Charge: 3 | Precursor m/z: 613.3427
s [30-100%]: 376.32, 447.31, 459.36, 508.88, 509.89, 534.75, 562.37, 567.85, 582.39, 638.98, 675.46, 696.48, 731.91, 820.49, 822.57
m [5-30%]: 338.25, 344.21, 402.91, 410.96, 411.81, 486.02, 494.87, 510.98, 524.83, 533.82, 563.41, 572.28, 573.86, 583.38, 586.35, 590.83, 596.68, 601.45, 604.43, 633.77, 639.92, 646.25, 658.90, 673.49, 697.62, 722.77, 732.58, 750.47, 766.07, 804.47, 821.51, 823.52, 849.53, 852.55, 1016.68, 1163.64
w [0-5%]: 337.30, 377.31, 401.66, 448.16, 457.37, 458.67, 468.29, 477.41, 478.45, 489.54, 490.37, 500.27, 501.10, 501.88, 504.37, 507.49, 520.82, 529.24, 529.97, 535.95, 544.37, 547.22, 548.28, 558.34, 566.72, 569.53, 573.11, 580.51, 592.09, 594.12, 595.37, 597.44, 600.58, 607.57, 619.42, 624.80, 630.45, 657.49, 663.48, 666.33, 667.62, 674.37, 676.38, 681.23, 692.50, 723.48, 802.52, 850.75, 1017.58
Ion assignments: 376.32: y1 +K(tmt); 447.31: y2 +A; 562.37: y3 +D; 675.46: y4 +I; 822.57: y5 +M(ox); 411.81: y5^2; 619.42: b3 +(tmt)-FLE; 820.49: b5 +SN; 459.36: b6^2 +P; 1016.68: b7 +V; 508.88: b7^2; 1163.64: b8 +M(ox); 582.39: b8^2; 638.98: b9^2 +I; 696.48: b10^2 +D; 544.37: y3-18; 657.49: y4-18; 804.47: y5-18; 601.45: b3-18 or y9-18^2; 448.16: y2+i; 563.41: y3+i; 676.38: y4+i; 821.51: b5+i; 823.52: y5+i; 1017.58: b7+i
Potential peptides: {"(tmt)-FLESNPVM(ox)IDAK(tmt)": "99%"}
Precursor mass error: +0.1 ppm
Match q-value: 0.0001
Source protein: DNA (cytosine-5)-methyltransferase 3A (DNMT3A, Q9Y6K1)
Organism: Homo sapiens
Observed mass: 1837.006 Da
Order not fixed by the main ion series: F1-E3, S4-N5

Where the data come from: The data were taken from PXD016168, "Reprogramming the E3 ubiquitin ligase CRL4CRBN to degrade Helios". The sample analysed here came from Homo sapiens. Sample conditions: run type: fraction series; strain: Jurkat; material: cells; health: T-cell acute lymphoblastic leukemia cell line; time: 4 hours; tmt channels: vehicle (DMSO) x3, ALV1 1 µM, ALV2 1 µM; fraction: 17. The proteins underwent trypsin digestion. Fragmentation: CID; instrument: Orbitrap Fusion Lumos. The fragment scans are low resolution (about ±0.5 m/z).